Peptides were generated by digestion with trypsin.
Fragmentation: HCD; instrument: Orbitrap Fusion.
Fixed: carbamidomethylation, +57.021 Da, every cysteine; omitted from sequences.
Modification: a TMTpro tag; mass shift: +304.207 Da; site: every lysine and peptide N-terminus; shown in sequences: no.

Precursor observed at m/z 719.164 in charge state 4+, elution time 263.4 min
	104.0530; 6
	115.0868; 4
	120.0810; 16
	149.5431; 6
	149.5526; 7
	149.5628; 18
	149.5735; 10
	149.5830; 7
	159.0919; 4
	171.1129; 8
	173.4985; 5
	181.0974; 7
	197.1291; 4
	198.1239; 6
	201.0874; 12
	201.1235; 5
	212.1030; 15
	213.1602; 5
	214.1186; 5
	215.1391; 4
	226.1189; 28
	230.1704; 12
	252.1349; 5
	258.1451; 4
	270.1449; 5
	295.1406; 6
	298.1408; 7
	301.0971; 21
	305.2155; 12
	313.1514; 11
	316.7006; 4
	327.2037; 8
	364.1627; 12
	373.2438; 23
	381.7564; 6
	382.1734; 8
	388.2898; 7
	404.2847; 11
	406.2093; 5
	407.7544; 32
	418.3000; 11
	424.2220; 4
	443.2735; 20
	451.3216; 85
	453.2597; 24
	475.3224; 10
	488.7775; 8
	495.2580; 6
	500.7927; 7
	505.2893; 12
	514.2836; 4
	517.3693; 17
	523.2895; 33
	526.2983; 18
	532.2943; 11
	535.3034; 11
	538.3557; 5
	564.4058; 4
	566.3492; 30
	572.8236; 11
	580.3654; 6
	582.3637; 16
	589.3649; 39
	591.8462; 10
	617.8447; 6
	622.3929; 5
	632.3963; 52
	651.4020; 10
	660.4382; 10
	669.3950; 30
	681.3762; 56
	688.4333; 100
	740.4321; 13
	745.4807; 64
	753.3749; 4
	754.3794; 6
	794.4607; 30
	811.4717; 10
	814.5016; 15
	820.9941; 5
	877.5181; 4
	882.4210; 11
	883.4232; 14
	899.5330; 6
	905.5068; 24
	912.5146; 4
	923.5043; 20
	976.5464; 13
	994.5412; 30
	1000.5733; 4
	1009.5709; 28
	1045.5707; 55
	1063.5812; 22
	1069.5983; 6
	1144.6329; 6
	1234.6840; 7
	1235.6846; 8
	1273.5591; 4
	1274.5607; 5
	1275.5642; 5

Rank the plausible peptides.
VANVPNTSLLVNIPQPTAASMK
Chance of being right: 0.99
Other contenders: n/a

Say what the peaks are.
ion	m/z
y1 +K	451.3216
y2 +M	582.3637
y3 +S	669.3950
y4 +A	740.4321
y5 +A	811.4717
y6 +T	912.5146
y7 +P	1009.5709
y7^2	505.2893
y9 +PQ	1234.6840
y9^2	617.8447
y21^2	1235.6846
b1 +V	404.2847
b2 +A	475.3224
b3 +N	589.3649
b4 +V	688.4333
b6 +PN	899.5330
b7 +T	1000.5733
b8-H2O	1069.5983
a4	660.4382
int. PTA-H2O	252.1349
int. PTA	270.1449
int. PNT-H2O	295.1406
int. PNT	313.1514
int. LVN	327.2037
int. PQPT	424.2220
int. PQPTA	495.2580
immonium M	104.0530
cleaved tag	305.2155

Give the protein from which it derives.
Transcriptional repressor p66 alpha (Gatad2a, Q8CHY6), residues 289 to 310.